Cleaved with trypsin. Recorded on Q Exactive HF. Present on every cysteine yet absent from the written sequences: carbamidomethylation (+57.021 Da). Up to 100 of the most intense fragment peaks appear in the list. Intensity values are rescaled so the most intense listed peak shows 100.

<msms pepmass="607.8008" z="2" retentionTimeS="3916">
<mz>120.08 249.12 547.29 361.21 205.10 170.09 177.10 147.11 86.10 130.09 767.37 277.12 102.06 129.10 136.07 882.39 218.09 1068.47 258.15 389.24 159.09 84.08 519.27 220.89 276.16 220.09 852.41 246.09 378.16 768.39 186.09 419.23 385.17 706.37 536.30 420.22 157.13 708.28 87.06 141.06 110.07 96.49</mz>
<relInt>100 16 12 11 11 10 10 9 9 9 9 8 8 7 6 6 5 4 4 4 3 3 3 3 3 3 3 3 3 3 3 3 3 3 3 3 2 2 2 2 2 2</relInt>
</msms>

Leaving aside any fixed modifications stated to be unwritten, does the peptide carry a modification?
None.

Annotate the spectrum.
147.11 is y1, 276.16 is y2, 389.24 is y3, 536.30 is y4, 277.12 is b2, 378.16 is b3, 1068.47 is b9, 129.10 is y1-18, 130.09 is y1-17, 258.15 is y2-18, 249.12 is a2, 84.08 is imm. K-17, 86.10 is imm. L/I, 102.06 is imm. E, 120.08 is imm. F

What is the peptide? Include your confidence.
1) FETATEFLEK - high

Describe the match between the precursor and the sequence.
Compared with the calculated m/z (607.8006), the error amounts to +0.3 ppm.

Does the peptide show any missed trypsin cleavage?
No, none.

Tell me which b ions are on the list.
b2, b3 and b9.

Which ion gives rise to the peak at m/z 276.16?
The ion at m/z 276.16 is y2, corresponding to the last 2 residues (EK), charge 1+.